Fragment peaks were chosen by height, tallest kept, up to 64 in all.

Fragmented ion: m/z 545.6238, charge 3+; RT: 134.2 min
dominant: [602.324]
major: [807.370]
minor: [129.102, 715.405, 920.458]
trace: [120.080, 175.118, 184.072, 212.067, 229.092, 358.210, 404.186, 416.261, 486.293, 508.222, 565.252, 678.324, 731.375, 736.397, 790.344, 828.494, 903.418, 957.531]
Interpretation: NNAAHGIEIIGEQLR, probability 99%
Mods: none | Elemental formula: C69H115N23O23 | Bond coverage: 9 of 14 | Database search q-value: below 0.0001 | Protein: Ketol-acid reductoisomerase (NADP(+)) (ilvC, Q88DZ0) | Residues: 307-321 | Species: Pseudomonas putida
Interpreted peaks: 175.12 is y1; 212.07 is b2-NH3; 229.09 is b2; 358.21 is y6++; 404.19 is b8++; 416.26 is y3; 508.22 is b5; 565.25 is b6; 602.32 is y5; 678.32 is b7; 715.41 is y6; 790.34 is b8-NH3; 807.37 is b8; 828.49 is y7; 903.42 is b9-NH3; 920.46 is b9; 957.53 is y8

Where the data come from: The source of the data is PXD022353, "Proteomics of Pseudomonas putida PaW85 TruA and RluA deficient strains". The sample analysed here came from Pseudomonas putida KT2440. Recorded for this sample: strain: PaW85 (KT2440 isogenic); material: whole cells; genotype: rluA deletion; medium: M9 glucose + casamino acids; time: mid-log phase. Cleavage enzyme: trypsin. Note that the instrument was LTQ Orbitrap XL.